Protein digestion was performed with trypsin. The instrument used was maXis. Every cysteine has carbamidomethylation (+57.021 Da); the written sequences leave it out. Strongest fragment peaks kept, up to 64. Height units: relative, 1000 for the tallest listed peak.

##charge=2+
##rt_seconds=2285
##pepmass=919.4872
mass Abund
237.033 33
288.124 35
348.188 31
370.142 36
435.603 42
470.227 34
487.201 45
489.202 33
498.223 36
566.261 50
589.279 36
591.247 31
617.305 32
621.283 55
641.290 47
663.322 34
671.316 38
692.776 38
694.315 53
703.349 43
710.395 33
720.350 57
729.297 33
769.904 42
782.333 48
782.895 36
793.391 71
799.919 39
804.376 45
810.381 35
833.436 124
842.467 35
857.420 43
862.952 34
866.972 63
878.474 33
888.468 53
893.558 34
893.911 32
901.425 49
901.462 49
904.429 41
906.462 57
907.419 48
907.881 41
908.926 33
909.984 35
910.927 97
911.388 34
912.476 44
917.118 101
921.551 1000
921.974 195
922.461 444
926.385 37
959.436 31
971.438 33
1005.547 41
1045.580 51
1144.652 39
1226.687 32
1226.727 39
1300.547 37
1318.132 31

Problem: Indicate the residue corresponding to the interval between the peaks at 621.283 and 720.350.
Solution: Delta = 99.067; match: valine (V) (residue mass 99.068).

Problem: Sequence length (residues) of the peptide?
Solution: Number of residues: 18.

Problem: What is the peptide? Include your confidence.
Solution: AVEEHQVLVIVGDTGSGK
Conf.: 99%

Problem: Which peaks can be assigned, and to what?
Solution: 348.188: y(4)+ | 566.261: b(5)+ | 621.283: y(7)+ | 694.315: b(6)+ | 720.350: y(8)+ | 769.904: y(15)++ | 793.391: b(7)+ | 833.436: y(9)+ | 878.474: a(8)+ | 888.468: b(8)-H2O+ | 906.462: b(8)+ | 1005.547: b(9)+ | 1045.580: y(11)+ | 1144.652: y(12)+

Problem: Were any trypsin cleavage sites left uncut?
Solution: There are none.

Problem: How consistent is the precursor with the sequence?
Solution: With a calculated m/z of 919.4863, the error comes to +0.9 ppm.